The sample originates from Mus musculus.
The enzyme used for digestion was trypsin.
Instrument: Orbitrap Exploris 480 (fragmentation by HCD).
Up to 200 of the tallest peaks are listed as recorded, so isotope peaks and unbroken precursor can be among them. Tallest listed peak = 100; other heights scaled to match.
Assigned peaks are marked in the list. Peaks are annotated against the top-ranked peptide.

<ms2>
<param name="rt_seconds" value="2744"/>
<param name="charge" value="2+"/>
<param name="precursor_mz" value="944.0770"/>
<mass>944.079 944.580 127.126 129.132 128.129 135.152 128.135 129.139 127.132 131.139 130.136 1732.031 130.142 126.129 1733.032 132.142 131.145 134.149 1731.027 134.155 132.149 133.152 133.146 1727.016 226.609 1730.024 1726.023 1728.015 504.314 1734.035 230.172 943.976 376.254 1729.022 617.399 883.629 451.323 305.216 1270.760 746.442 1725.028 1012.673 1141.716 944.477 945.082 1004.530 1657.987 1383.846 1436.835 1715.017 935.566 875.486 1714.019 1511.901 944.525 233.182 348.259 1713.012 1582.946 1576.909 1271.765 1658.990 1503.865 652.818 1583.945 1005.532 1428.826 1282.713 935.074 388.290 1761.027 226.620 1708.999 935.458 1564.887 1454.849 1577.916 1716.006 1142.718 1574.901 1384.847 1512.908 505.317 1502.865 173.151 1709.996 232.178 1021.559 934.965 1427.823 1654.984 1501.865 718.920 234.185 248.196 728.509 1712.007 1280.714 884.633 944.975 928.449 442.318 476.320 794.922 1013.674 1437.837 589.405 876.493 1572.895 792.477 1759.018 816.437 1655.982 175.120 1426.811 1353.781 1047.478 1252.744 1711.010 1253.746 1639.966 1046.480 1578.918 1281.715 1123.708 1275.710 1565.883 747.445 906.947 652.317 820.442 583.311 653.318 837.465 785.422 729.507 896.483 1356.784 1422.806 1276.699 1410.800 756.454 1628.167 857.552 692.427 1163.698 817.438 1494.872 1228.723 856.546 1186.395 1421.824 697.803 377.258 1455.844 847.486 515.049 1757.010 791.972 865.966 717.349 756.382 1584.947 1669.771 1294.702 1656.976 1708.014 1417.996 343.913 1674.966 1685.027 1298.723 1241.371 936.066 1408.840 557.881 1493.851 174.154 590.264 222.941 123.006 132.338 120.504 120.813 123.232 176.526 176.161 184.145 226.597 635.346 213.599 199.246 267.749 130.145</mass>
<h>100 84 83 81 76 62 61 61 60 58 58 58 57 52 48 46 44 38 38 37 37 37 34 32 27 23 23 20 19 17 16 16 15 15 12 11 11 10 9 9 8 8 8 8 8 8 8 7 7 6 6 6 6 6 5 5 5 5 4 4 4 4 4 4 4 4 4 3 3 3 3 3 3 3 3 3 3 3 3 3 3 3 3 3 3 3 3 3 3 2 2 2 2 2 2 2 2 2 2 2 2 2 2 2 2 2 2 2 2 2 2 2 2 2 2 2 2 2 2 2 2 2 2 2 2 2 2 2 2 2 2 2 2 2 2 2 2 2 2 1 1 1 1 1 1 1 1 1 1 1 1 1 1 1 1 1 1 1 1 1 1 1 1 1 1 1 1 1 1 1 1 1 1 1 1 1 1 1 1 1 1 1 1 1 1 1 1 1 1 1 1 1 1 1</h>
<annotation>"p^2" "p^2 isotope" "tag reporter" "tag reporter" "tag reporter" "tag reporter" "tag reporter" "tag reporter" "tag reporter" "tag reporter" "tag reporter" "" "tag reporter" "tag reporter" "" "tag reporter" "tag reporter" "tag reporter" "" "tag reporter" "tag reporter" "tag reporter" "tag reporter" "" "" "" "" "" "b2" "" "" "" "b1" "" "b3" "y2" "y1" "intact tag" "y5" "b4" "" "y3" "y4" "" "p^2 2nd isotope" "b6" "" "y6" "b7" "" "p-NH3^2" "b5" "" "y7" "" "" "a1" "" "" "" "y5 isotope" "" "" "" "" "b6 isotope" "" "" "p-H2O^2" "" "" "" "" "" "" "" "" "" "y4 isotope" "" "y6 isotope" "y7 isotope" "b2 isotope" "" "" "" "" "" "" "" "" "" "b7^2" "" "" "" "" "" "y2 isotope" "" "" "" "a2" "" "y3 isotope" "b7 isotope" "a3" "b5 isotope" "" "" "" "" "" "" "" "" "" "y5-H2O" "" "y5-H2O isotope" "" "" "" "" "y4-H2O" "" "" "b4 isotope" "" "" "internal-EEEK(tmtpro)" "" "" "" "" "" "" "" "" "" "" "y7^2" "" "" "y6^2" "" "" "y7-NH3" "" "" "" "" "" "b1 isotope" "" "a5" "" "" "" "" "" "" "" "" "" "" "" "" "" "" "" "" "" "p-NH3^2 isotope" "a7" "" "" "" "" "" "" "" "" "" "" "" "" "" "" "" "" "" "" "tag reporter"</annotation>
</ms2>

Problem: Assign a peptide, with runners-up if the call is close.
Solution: (tmtpro)-AQLEEEK(tmtpro)K(tmtpro) [90%] or (tmtpro)-AQIEEEK(tmtpro)K(tmtpro) [10%]
The I/L forms fit the peaks equally well.

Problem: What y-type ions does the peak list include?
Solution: y1, y2, y3, y4, y5, y6 and y7.

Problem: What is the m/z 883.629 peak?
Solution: The signal at m/z 883.629 is annotated y2: the last 2 residues (KK), charge 1+.